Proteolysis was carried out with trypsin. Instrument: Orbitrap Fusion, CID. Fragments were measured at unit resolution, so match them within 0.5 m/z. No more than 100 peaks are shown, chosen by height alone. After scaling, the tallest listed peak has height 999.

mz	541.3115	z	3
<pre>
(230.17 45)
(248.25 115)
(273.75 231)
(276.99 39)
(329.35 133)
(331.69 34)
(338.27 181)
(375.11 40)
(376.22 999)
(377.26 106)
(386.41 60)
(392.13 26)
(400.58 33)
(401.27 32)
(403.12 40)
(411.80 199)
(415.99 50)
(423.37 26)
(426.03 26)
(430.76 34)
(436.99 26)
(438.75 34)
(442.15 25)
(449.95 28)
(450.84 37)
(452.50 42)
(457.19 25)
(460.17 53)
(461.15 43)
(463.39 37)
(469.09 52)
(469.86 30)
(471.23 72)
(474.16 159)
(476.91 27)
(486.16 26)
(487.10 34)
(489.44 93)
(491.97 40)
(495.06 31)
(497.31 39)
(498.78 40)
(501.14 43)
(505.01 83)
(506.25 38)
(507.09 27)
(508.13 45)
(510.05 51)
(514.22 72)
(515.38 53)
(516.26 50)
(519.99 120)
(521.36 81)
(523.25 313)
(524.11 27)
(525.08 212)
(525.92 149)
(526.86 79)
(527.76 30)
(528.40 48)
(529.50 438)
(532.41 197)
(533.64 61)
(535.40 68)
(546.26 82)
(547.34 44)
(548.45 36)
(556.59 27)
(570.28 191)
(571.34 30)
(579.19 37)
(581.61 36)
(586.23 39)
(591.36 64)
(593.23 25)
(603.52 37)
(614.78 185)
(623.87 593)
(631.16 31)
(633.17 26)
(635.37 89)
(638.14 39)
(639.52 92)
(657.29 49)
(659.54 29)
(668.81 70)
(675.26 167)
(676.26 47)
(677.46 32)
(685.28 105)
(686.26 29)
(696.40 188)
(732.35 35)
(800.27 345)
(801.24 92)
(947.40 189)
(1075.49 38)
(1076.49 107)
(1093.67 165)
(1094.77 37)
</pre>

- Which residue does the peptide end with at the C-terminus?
  K = lysine.

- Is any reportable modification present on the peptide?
  Yes, the peptide is modified: a TMT 6/10/11-plex tag on the N-terminus, acetylation on K9 and a TMT 6/10/11-plex tag on K10.

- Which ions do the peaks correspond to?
  * 376.22 = y1
* 623.87 = b9(2+)
* 529.50 = b8-18(2+)
* 800.27 = b6
* 273.75 = y2(2+)
* 411.80 = y4(2+)
* 570.28 = b4
* 947.40 = b7
* 614.78 = b9-18(2+)
* 338.27 = y3(2+)
* 675.26 = y3
* 474.16 = b7(2+)
* 1076.49 = b8
* 377.26 = y1 isotope
* 685.28 = b5
* 801.24 = b6 isotope
* 546.26 = y2
* 471.23 = b3
* 676.26 = y3 isotope
* 571.34 = b4 isotope
* 686.26 = b5 isotope

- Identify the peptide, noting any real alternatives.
    [+229.1629]-AGLVDDFEK[+42.0106]K[+229.1629] - 0.99

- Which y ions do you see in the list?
  y1, y2, y3 and y4.